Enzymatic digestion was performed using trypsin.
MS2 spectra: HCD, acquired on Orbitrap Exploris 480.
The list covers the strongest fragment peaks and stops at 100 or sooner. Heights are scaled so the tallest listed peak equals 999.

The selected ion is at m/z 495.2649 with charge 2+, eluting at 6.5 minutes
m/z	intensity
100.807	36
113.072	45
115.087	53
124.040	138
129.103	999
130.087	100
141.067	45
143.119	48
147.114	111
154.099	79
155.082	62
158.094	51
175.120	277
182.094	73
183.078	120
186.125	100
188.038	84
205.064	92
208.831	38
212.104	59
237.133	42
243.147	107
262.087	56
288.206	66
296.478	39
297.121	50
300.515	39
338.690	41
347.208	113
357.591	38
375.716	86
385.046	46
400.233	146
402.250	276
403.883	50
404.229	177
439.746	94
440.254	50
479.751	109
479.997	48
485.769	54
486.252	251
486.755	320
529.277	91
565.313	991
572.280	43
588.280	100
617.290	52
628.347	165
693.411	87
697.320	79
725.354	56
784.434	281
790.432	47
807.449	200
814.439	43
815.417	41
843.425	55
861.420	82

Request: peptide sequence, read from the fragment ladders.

Given a precursor m/z of 495.2649 and a charge of 2+, the neutral mass equals 988.515 Da.

Start at 19.018 (water plus a proton) and follow the y series from the C-terminus:
y1 175.120: +156.102 = R
y2 288.206: +113.086 = L/I
y3 402.250: +114.044 = N
y4 565.313: +163.063 = Y
y5 693.411: +128.098 = K
y(n) 807.449: +114.038 = perhaps N, or G + G
From the final y ion to the whole peptide (MH+): 182.07 = an unread stretch

b fragments, read from the N-terminus, starting with one proton (1.007):
b(n) 183.078: +182.071 = an unread stretch
b(n) 297.121: +114.043 = perhaps N, or G + G
b(n) 588.280: +291.159 = a gap consistent with K + Y
b(n) 815.417: +227.137 = a gap consistent with A + R, or L/I + N, or Q + V
Delta (MH+ - H2O - last b): 156.09 = R

Putting the steps together: [182.071][114.043]KYNLR. This is not a full sequence. Leu and Ile weigh the same, so both are written L.

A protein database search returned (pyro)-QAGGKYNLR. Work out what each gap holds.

(pyro)-QA accounts for the 182.071 gap (calc. 182.069).
GG accounts for the 114.043 gap (calc. 114.043).
The peptide's calculated mass is 988.509 Da.

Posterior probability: 0.99
Fragment assignments: 175.120 = y1 | 288.206 = y2 | 402.250 = y3 | 565.313 = y4 | 693.411 = y5 | 347.208 = y5++ | 375.716 = y6++ | 807.449 = y7 | 404.229 = y7++ | 439.746 = y8++ | 183.078 = b2 | 297.121 = b4 | 588.280 = b6 | 815.417 = b8 | 158.094 = y1-NH3 | 338.690 = y5-NH3++ | 790.432 = y7-NH3 | 155.082 = a2 | 212.104 = a3 | 486.252 = precursor-H2O++ | 486.755 = precursor-NH3++ | 186.125 = int GK | 243.147 = int GGK
Apparently also in the isolation window: GM(ox)GVVEPQR/2 at m/z 494.75, with 205.064 = b2 | 262.087 = b3 | 400.233 = y3 | 529.277 = y4 | 628.347 = y5 | 784.434 = y7